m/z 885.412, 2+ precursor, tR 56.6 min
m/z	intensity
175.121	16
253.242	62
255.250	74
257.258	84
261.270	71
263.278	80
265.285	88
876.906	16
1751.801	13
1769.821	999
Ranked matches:
- [+304.2071]-DNATMQNGGEC[+57.0215]LR - 0.60
Labelled peaks:
175.12: y1
876.91: prec-NH3^2
1769.82: prec

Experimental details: Sample species: Cricetulus griseus. Sample details: run type: fraction series; strain: CHO-K1 GS; material: cells; extract: tryptic peptides, high pH reversed-phase fraction; fraction: fraction 1. Protein cleavage by trypsin. The data come from timsTOF Pro.